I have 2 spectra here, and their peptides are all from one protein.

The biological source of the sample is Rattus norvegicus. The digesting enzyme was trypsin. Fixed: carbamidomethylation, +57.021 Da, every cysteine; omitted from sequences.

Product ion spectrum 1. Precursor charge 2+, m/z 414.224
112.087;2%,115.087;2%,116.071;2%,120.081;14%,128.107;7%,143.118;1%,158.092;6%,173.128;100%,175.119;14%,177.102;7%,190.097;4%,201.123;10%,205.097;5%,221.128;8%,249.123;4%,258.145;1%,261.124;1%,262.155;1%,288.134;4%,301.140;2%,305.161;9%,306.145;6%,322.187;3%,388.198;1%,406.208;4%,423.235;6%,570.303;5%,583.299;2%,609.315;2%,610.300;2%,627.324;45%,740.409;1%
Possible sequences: {"SLGFTFR": 0.99}
Peak annotations:
- 175.119: y1
- 322.187: y2
- 423.235: y3
- 570.303: y4
- 627.324: y5
- 740.409: y6
- 201.123: b2
- 258.145: b3
- 158.092: y1-NH3
- 305.161: y2-NH3
- 406.208: y3-NH3
- 609.315: y5-H2O
- 610.300: y5-NH3
- 173.128: a2
- 177.102: int. GF-CO
- 205.097: int. GF
- 221.128: int. FT-CO
- 249.123: int. FT
- 288.134: int. GFT-H2O
- 306.145: int. GFT
- 112.087: R-NH3 immonium
- 120.081: F immonium

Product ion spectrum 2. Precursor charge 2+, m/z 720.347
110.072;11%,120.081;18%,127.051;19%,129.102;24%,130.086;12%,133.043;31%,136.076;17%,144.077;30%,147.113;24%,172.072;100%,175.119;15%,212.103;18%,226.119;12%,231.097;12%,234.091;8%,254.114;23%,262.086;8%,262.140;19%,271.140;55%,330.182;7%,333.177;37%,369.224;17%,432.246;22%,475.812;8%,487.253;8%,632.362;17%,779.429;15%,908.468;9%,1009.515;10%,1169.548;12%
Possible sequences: {"NGVCTEFSLVADK": 0.99}
Peak annotations:
- 147.113: y1
- 262.140: y2
- 333.177: y3
- 432.246: y4
- 632.362: y6
- 779.429: y7
- 908.468: y8
- 1009.515: y9
- 1169.548: y10
- 172.072: b2
- 271.140: b3
- 129.102: y1-H2O
- 130.086: y1-NH3
- 254.114: b3-NH3
- 144.077: a2
- 231.097: int. TE
- 234.091: int. CT-CO
- 262.086: int. CT
- 120.081: F immonium
- 133.043: C(cam) immonium

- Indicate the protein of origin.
  Alpha-2u globulin (Obp3, Q63213).

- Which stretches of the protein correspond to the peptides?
  SLGFTFR (70-76), NGVCTEFSLVADK (80-92).

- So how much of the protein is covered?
  Residue count: 20 covered of 181 total (11%).